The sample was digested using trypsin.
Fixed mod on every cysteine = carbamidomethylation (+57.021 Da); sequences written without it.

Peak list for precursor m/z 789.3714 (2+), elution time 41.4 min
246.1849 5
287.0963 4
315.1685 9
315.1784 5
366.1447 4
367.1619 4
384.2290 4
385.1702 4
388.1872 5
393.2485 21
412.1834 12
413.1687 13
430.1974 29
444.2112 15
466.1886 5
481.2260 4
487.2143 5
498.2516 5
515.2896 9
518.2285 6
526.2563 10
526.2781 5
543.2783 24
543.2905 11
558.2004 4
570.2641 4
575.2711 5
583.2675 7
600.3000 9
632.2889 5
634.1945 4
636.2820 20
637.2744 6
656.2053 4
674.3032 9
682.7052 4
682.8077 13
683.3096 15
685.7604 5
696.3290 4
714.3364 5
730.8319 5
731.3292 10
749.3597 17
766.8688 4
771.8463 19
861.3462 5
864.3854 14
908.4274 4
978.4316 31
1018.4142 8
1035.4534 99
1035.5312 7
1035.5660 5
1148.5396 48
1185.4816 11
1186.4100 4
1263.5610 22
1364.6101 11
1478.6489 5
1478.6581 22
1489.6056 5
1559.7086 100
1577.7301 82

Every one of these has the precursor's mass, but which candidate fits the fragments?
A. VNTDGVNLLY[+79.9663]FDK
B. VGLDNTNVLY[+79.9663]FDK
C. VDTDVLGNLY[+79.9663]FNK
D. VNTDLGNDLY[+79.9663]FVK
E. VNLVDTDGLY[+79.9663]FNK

VNTDLGNDLY[+79.9663]FVK, choice D. Series b and y, matched ions: 9 for A, 5 for B, 1 for C, 20 for D and 3 for E.

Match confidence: 99%
Identified fragments: 246.1849 (y2); 287.0963 (int(GND)); 315.1685 (b3); 393.2485 (y3); 412.1834 (b4-H2O); 413.1687 (b4-NH3); 430.1974 (b4); 444.2112 (int(NTDL)); 518.2285 (y8++); 526.2563 (b5-NH3); 543.2783 (b5); 583.2675 (b6-NH3); 600.3000 (b6); 632.2889 (y10++); 636.2820 (y4); 674.3032 (y11-NH3++); 682.8077 (y11++); 683.3096 (y11++ isotope); 696.3290 (b7-H2O); 714.3364 (b7); 730.8319 (y12-H2O++); 731.3292 (y12-NH3++); 749.3597 (y5); 864.3854 (y6); 978.4316 (y7); 1018.4142 (y8-NH3); 1035.4534 (y8); 1148.5396 (y9); 1185.4816 (b10); 1263.5610 (y10); 1364.6101 (y11); 1478.6581 (y12); 1577.7301 (precursor)